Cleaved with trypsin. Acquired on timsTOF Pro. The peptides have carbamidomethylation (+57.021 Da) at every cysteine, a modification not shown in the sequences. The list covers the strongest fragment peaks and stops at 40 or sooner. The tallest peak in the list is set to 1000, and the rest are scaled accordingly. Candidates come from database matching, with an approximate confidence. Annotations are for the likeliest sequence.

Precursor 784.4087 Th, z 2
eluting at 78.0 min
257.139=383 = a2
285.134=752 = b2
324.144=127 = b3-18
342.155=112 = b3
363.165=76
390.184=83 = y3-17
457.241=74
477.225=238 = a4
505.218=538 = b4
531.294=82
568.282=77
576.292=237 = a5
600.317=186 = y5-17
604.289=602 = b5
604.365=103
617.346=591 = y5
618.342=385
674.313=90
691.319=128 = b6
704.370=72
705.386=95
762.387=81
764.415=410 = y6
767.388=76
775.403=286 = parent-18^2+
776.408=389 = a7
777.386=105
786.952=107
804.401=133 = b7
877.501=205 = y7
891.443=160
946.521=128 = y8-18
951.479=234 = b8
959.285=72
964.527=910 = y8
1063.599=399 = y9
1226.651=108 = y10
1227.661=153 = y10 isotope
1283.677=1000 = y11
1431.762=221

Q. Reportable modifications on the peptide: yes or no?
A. No modifications to list.

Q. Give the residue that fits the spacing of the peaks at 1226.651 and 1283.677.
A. Measured gap 57.026 versus residue mass 57.021: a match to glycine (G).

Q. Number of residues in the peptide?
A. Residue count: 13.

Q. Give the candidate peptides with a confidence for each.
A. HFGYVSLFPLMTR
Chance of being right: 99%

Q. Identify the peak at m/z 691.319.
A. At m/z 691.319 the ion is b6, which denotes the first 6 residues (HFGYVS), charge 1+.

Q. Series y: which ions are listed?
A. y5, y6, y7, y8, y9, y10 and y11.